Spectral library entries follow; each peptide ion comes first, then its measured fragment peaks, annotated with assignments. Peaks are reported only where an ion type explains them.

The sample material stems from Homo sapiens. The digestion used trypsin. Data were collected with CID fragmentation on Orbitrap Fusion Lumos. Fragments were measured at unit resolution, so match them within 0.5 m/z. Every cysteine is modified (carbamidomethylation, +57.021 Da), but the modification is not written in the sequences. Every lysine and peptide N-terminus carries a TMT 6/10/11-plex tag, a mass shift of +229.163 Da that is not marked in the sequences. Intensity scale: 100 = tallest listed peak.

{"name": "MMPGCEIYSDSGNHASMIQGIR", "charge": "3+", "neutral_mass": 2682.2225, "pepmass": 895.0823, "ions": [[492.2,46.5,"b2+"],[618.4,26.8,"a4+"],[636.1,70.8,"y12++"],[717.4,35.4,"y6+"],[737.1,68.9,"y14++"],[786.4,33.4,"y7-H2O+"],[788.3,48.2,"b5-H2O+"],[804.5,82.4,"y7+"],[805.7,30.8,"y7+ 13C"],[857.4,27.2,"y8-H2O+"],[875.4,100.0,"y8+"],[876.4,56.8,"y8+ 13C"],[905.4,24.7,"b14++"],[935.3,49.1,"b6+"],[940.6,61.8,"b15++"],[1048.5,62.0,"b7+"],[1049.9,56.6,"b17++"],[1096.8,80.3,"y20++"],[1126.5,40.9,"y10+"],[1170.3,28.5,"b19++"],[1183.7,39.3,"y11+"],[1255.4,83.9,"b21++"],[1413.7,68.7,"b10+"],[1414.6,34.6,"b10+ 13C"]]}
Confidence: 0.99

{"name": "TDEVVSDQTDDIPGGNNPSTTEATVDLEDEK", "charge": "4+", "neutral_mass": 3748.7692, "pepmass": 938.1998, "ions": [[376.3,4.5,"y1+"],[505.3,3.5,"y2+"],[575.3,2.4,"b3+"],[620.4,9.0,"y3+"],[621.4,3.3,"y3+ 13C"],[674.4,5.8,"b4+"],[675.4,2.0,"b4+ 13C"],[718.1,10.3,"b11++"],[749.4,7.8,"y4+"],[750.4,2.6,"y4+ 13C"],[773.4,16.6,"b5+"],[774.6,34.6,"b12++"],[860.5,3.2,"b6+"],[861.5,1.8,"b6+ 13C"],[862.5,2.4,"y5+"],[882.6,2.3,"y14++"],[975.4,2.5,"b7+"],[976.5,1.6,"b7+ 13C"],[977.6,7.8,"y6+"],[978.6,4.7,"y6+ 13C"],[1102.4,100.0,"y19++"],[1434.6,5.9,"b11+"],[1435.6,5.7,"b11+ 13C"],[1547.7,11.2,"b12+"]]}
Confidence: 0.99

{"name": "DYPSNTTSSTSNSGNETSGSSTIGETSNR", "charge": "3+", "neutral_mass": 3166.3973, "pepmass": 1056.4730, "ions": [[477.2,18.4,"y4+"],[508.3,14.2,"b2+"],[663.3,99.6,"y6+"],[664.2,29.8,"y6+ 13C"],[776.4,14.7,"y7+"],[799.0,6.2,"y16++"],[842.6,7.8,"y17++"],[877.4,12.3,"y8+"],[878.4,6.0,"y8+ 13C"],[907.4,6.2,"b6+"],[936.6,23.6,"b16++"],[943.2,9.2,"y19++"],[964.5,16.2,"y9+"],[965.5,8.4,"y9+ 13C"],[987.1,9.8,"b17++"],[1008.4,16.1,"b7+"],[1009.4,8.0,"b7+ 13C"],[1021.7,9.1,"b18-H2O++"],[1037.2,8.1,"y21++"],[1080.7,6.8,"y22++"],[1095.5,19.0,"b8+"],[1096.5,9.2,"b8+ 13C"],[1108.4,16.3,"y11+"],[1109.5,10.8,"y11+ 13C"],[1182.5,14.2,"b9+"],[1187.7,10.9,"b22-H2O++"],[1195.5,15.2,"y12+"],[1196.5,16.0,"b22++"],[1244.4,100.0,"b23-H2O++"],[1253.4,20.0,"b23++"],[1283.5,17.2,"b10+"],[1284.6,10.9,"b10+ 13C"],[1296.5,13.8,"y13+"],[1297.5,10.2,"y13+ 13C"],[1330.8,5.7,"y27++"],[1396.9,9.7,"b26++"],[1484.6,10.6,"b12+"],[1485.6,10.1,"b12+ 13C"],[1571.5,6.6,"b13+"],[1572.5,6.9,"b13+ 13C"]]}
Confidence: 0.99